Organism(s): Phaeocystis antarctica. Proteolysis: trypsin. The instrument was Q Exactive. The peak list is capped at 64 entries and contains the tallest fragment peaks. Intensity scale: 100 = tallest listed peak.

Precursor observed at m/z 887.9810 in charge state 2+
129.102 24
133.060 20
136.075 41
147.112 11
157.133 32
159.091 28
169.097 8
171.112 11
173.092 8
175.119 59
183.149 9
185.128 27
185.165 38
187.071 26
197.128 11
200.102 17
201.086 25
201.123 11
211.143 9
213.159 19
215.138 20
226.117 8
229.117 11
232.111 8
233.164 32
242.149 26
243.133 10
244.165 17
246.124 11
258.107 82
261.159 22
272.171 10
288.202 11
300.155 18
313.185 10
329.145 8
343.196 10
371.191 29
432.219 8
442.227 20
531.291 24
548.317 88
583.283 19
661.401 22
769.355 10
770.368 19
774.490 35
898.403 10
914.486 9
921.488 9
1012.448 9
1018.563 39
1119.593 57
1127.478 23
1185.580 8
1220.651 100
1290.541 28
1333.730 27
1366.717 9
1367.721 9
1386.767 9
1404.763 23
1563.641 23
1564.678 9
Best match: ALGEALTTEDLLPLYR
ID confidence: 0.99
Mods: none | Chemical formula: C80H131N19O26 | Calculated monoisotopic mass: 1773.9513 Da | Precursor mass error: -2.2 ppm | Explained intensity: 64% | Bond coverage: 11 of 15 | From protein: Phosphatase PP2A regulatory subunit A/Splicing factor 3B subunit 1-like HEAT repeat domain-containing protein (PANT1444_LOCUS19572, A0A7S0I228) | Residues: 217-232 | Species: Phaeocystis antarctica | Order not shown by the fragments: A1-L2, E9-D10, P13-Y15
Ion assignments: imm Y at 136.075, a(2) at 157.133, internal-LG at 171.112, internal-EA-CO at 173.092, y(1) at 175.119, internal-LP-CO at 183.149, b(2) at 185.128, internal-GE at 187.071, internal-LT-H2O at 197.128, internal-EA at 201.086, internal-DL-CO at 201.123, internal-LP at 211.143, internal-LT at 215.138, internal-DL at 229.117, b(3) at 242.149, internal-GEA at 258.107, internal-LGE at 300.155, a(4) at 343.196, b(4) at 371.191, b(5) at 442.227, y(4)-NH3 at 531.291, y(4) at 548.317, y(5) at 661.401, y(6) at 774.490, y(8) at 1018.563, y(9) at 1119.593, y(10) at 1220.651, y(11) at 1333.730, y(12)-H2O at 1386.767, y(12) at 1404.763